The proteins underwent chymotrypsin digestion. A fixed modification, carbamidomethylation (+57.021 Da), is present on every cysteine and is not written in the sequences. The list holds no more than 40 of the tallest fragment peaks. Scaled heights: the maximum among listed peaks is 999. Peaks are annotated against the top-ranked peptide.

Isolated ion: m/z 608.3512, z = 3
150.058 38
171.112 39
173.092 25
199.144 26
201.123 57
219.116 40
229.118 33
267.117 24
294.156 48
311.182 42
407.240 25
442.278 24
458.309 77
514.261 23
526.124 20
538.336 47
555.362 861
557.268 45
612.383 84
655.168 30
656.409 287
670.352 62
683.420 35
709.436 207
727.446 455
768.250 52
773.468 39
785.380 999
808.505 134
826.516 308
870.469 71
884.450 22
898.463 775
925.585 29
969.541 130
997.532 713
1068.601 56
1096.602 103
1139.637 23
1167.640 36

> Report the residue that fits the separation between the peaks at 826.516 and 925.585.
The observed gap, 99.069, agrees with the residue mass of valine (V), 99.068.

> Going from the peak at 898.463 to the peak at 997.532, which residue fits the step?
The spacing comes out at 99.069. That corresponds to valine (V), residue mass 99.068.

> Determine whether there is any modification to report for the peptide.
Nope.

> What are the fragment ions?
785.380 = b7, 555.362 = y5, 898.463 = b8, 997.532 = b9, 727.446 = y7, 826.516 = y8, 656.409 = y6, 709.436 = y7-H2O, 808.505 = y8-H2O, 969.541 = a9, 1096.602 = b10, 458.309 = y4, 870.469 = a8, 670.352 = b6, 201.123 = a2, 1068.601 = a10, 538.336 = y5-NH3, 311.182 = internal PGR, 171.112 = internal VA, 1167.640 = b11, 229.118 = b2, 925.585 = y9, 199.144 = internal VV, 173.092 = internal AT, 1139.637 = a11, 514.261 = b4

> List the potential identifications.
DLERGVDIVVATPGRLL
Probability correct: 99%

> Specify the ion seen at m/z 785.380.
m/z 785.380, ion b7, the first 7 residues (DLERGVD), charge 1+.